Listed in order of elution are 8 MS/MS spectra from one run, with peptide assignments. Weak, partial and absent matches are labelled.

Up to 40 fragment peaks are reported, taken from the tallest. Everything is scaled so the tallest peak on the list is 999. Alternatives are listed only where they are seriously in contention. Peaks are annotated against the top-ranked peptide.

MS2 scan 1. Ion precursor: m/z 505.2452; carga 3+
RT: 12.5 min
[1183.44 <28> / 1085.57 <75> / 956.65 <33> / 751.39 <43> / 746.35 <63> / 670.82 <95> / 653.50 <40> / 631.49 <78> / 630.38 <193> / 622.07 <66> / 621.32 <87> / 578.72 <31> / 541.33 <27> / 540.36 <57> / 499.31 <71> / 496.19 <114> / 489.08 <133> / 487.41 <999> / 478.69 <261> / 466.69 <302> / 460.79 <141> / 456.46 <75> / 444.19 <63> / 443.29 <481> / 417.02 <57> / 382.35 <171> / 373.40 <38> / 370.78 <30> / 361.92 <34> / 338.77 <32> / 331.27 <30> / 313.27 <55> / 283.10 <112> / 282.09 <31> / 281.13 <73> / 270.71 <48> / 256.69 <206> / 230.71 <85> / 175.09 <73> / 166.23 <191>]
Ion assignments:
  175.09 y_1 +R
  331.27 y_2 +R
  166.23 y_2^2
  230.71 y_3^2 +E
  338.77 y_5^2 +SE
  382.35 y_6^2 +S
  487.41 y_8^2 +PI
  751.39 b_5
  1183.44 b_9
  313.27 y_2-H2O
  746.35 y_6-NH3
  373.40 y_6-H2O^2
  443.29 b_3-H3PO4
  540.36 b_4-H3PO4
  653.50 b_5-H3PO4
  370.78 b_6-H3PO4^2
  1085.57 b_9-H3PO4
  621.32 b_10-H3PO4^2
  499.31 prec-H2O^3
  444.19 b_3-H3PO4 isotope
Peptide call: [TMT6plex]-SGS[Phospho]PISSEERR
ID confidence: high
Other contenders: [TMT6plex]-S[Phospho]GSPISSEERR, very low
Same sequence; the site is what is uncertain.

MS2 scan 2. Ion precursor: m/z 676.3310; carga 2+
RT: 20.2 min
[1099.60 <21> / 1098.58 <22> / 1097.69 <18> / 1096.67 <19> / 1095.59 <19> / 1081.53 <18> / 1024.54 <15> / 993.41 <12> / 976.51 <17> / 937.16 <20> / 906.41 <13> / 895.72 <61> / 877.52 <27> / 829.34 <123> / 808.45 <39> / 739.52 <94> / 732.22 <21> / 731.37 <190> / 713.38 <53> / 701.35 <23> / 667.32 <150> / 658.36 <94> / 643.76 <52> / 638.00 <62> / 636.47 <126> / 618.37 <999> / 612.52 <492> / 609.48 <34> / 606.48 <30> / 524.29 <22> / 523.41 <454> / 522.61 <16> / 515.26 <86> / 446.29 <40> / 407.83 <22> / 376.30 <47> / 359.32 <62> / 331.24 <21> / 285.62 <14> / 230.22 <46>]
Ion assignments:
  376.30 y_1 +K[TMT6plex]
  523.41 y_2 +F
  739.52 y_4 +TD
  446.29 b_2 +[TMT6plex]-ES
  829.34 b_5 +S[Phospho]TD
  808.45 y_5-H3PO4
  515.26 b_3-H3PO4
  731.37 b_5-H3PO4
  331.24 a_1
  667.32 prec-H2O^2
  524.29 y_2 isotope
  732.22 b_5-H3PO4 isotope
Peptide call: [TMT6plex]-ESS[Phospho]TDFK[TMT6plex]
ID confidence: high

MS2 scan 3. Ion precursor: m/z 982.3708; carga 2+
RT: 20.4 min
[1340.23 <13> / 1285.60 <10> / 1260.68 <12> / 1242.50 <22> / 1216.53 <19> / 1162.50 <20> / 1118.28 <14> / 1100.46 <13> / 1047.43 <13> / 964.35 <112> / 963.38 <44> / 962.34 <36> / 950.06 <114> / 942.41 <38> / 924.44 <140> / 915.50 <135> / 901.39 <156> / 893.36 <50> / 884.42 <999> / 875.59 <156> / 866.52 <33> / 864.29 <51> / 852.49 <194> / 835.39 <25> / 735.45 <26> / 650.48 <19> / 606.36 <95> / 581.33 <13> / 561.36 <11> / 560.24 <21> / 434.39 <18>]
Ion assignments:
  434.39 y_4
  581.33 y_5 +M[Oxidation]
  606.36 b_3 +[TMT6plex]-NFD
  735.45 b_4 +E
  1216.53 b_8
  650.48 y_6-H3PO4
  835.39 y_8-H3PO4
  915.50 y_8-H2O
  1047.43 b_7-H3PO4
  1285.60 b_9-H3PO4
Peptide call: [TMT6plex]-NFDEES[Phospho]NAS[Phospho]M[Oxidation]STAR
ID confidence: high

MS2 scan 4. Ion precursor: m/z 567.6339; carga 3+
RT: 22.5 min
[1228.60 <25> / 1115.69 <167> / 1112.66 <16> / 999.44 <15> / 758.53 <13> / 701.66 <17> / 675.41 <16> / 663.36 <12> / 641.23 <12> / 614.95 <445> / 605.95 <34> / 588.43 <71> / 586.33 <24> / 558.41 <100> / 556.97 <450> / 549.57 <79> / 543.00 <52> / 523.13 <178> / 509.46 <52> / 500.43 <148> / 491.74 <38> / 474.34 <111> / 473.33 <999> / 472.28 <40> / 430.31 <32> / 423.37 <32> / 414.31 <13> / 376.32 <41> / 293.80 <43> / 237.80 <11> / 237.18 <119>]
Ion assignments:
  376.32 y_1 +K[TMT6plex]
  473.33 y_2 +P
  237.18 y_2^2
  586.33 y_3 +L
  293.80 y_3^2
  758.53 y_5 +GD
  556.97 y_8^2 +SS[Phospho]T
  588.43 b_4
  675.41 b_5 +S
  472.28 b_7^2 +S[Phospho]T
  1115.69 b_9 +GD
  558.41 b_9^2
  1228.60 b_10 +L
  614.95 b_10^2
  423.37 b_7-H3PO4^2
  491.74 b_8-H2O^2
  509.46 b_9-H3PO4^2
  605.95 b_10-H2O^2
  500.43 b_8^2 or b_3-NH3
  474.34 y_2 isotope
Peptide call: [TMT6plex]-TVSASS[Phospho]TGDLPK[TMT6plex]
ID confidence: moderate
Other contenders: [TMT6plex]-TVSAS[Phospho]STGDLPK[TMT6plex], very low; [TMT6plex]-TVSASST[Phospho]GDLPK[TMT6plex], very low
Same sequence; the site is what is uncertain.

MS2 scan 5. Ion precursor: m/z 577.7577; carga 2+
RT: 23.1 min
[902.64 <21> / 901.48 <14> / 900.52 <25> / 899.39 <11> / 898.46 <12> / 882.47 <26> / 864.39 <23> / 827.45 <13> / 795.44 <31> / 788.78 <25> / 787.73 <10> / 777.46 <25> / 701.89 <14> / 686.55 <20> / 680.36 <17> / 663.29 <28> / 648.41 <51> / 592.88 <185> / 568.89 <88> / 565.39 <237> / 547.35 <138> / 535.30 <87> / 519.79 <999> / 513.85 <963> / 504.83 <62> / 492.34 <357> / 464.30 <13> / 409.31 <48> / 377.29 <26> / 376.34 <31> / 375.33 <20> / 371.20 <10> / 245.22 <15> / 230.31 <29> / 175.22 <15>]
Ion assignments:
  175.22 y_1 +R
  409.31 y_3 +FS
  663.29 y_5 +SS[Phospho]
  492.34 b_2 +[TMT6plex]-FD
  565.39 y_5-H3PO4
  680.36 y_6-H3PO4
  648.41 b_4-H3PO4
  795.44 b_5-H3PO4
  882.47 b_6-H3PO4
  568.89 prec-H2O^2
Peptide call: [TMT6plex]-FDSS[Phospho]FSR
ID confidence: moderate
Other contenders: [TMT6plex]-FDS[Phospho]SFSR, very low
Same sequence; the site is what is uncertain.

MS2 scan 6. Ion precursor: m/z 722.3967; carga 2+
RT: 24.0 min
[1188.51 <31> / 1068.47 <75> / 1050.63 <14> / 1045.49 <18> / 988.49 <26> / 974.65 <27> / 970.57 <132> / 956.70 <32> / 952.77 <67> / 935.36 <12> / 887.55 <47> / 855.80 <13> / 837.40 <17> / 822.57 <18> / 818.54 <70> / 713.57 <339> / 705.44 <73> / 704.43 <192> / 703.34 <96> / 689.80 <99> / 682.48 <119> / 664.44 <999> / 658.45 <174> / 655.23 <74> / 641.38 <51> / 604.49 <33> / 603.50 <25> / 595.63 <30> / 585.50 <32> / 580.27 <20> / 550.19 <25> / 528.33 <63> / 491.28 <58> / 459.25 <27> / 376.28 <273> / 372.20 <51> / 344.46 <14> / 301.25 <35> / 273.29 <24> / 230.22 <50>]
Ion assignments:
  376.28 y_1 +K[TMT6plex]
  491.28 y_2 +D
  604.49 y_3 +I
  818.54 y_5 +LT
  301.25 b_1 +[TMT6plex]-A
  372.20 b_2 +A
  459.25 b_3 +S
  1068.47 b_8
  887.55 y_6-H3PO4
  974.65 y_7-H3PO4
  1045.49 y_8-H3PO4
  528.33 b_4-H3PO4
  641.38 b_5-H3PO4
  970.57 b_8-H3PO4
  273.29 a_1
  713.57 prec-H2O^2
Peptide call: [TMT6plex]-AASS[Phospho]LTIDK[TMT6plex]
ID confidence: very high

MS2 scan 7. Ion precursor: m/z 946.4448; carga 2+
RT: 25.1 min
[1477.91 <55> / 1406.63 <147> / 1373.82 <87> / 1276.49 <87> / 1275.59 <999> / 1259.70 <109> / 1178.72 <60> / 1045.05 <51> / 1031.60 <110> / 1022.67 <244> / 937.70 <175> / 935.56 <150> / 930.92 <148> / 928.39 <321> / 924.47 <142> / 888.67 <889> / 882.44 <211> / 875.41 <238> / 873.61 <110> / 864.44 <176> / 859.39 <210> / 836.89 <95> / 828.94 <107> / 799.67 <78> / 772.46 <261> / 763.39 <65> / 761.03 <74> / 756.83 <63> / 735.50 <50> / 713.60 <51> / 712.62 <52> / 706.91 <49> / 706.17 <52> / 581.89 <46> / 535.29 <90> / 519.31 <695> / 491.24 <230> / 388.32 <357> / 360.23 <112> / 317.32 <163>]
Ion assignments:
  535.29 y_5
  1373.82 y_13
  317.32 b_1 +[TMT6plex]-S
  388.32 b_2 +A
  519.31 b_3 +M
  763.39 b_5 +PF
  864.44 b_6 +T
  935.56 b_7 +A
  1022.67 b_8 +S
  772.46 y_8-H3PO4
  859.39 y_9-H3PO4
  1031.60 y_11-H3PO4
  1178.72 y_12-H3PO4
  1275.59 y_13-H3PO4
  1406.63 y_14-H3PO4
  1477.91 y_15-H3PO4
  1259.70 b_11-H3PO4
  360.23 a_2
  491.24 a_3
  735.50 a_5
  937.70 prec-H2O^2
Peptide call: [TMT6plex]-SAMPFTASPAS[Phospho]STTAR
ID confidence: moderate
Other contenders: [TMT6plex]-SAMPFTAS[Phospho]PASSTTAR, very low; [TMT6plex]-SAMPFTASPASS[Phospho]TTAR, very low
Same sequence; the site is what is uncertain.

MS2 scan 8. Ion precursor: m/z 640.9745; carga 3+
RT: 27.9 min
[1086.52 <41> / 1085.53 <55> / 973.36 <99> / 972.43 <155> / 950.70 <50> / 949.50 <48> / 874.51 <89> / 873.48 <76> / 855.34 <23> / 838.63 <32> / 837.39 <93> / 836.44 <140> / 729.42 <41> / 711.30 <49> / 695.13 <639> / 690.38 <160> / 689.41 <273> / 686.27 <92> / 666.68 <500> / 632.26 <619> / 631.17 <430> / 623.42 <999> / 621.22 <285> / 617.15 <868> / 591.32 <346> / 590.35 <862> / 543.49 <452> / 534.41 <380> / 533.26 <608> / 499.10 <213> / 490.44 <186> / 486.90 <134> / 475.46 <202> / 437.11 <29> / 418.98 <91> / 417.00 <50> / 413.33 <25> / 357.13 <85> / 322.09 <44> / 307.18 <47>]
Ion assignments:
  322.09 y_2 +FR
  533.26 y_4 +PN
  590.35 y_5 +G
  689.41 y_6 +V
  836.44 y_7 +M[Oxidation]
  418.98 y_7^2
  949.50 y_8 +L
  475.46 y_8^2
  729.42 b_5
  873.48 b_7 +SG
  972.43 b_8 +V
  486.90 b_8^2
  1085.53 b_9 +L
  543.49 b_9^2
  617.15 b_10^2 +M[Oxidation]
  666.68 b_11^2 +V
  695.13 b_12^2 +G
  711.30 b_5-H2O
  855.34 b_7-H2O
  591.32 y_5 isotope
  690.38 y_6 isotope
  837.39 y_7 isotope
  973.36 b_8 isotope
  1086.52 b_9 isotope
Peptide call: [TMT6plex]-SS[Phospho]GTSSGVLM[Oxidation]VGPNFR
ID confidence: low
Other contenders: [TMT6plex]-S[Phospho]SGTSSGVLM[Oxidation]VGPNFR, very low; [TMT6plex]-SSGTS[Phospho]SGVLM[Oxidation]VGPNFR, very low; [TMT6plex]-SSGT[Phospho]SSGVLM[Oxidation]VGPNFR, very low
Same sequence; the site is what is uncertain.

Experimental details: Taxonomy: Homo sapiens. Sample conditions: strain: ALL-5 primary acute lymphoblastic leukemia cells; material: cells (G1 phase, elutriated); health: acute lymphoblastic leukemia; medium: Iscove's Modified Dulbecco's Medium with supplements; extract: phosphopeptide enriched (TiO2 and Fe-NTA). Protease for the digest: trypsin. Instrument of acquisition: Orbitrap Fusion Lumos. Low-resolution MS/MS; allow 0.5 m/z on fragment masses.